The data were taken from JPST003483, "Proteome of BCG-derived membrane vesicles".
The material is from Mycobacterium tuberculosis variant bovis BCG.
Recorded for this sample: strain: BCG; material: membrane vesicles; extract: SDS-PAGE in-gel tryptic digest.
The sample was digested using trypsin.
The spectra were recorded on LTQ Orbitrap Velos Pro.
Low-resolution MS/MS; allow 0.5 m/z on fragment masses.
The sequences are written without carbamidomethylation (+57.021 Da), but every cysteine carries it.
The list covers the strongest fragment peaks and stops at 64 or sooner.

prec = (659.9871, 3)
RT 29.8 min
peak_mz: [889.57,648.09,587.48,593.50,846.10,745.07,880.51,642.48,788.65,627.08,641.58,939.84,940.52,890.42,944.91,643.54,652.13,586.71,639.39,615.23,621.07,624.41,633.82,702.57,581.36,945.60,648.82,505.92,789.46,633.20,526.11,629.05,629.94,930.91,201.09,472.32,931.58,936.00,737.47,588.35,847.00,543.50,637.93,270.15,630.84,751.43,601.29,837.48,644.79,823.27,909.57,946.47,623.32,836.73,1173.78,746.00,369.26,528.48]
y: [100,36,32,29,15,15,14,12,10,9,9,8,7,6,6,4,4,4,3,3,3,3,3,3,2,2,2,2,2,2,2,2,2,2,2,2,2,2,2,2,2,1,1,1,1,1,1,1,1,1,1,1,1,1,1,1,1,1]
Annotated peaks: 505.92: y10++; 587.48: y11++; 652.13: y12++; 788.65: y14++; 889.57: y16++; 593.50: y16+++; 939.84: y17++; 627.08: y17+++; 880.51: y16-H2O++; 745.07: y13++ or b14-H2O++; 846.10: y15++ or b16++
Interpretation: VTSN(deam)SWEYTGDGHALALR (confidence 90%)
PTMs: deamidation on N4; Elemental formula: C86H128N24O30; Calculated monoisotopic mass: 1976.9228 Da; Precursor mass error: +8.4 ppm; Intensity explained: 61%; Bond coverage: 6 of 17; Observed mass: 1976.939 Da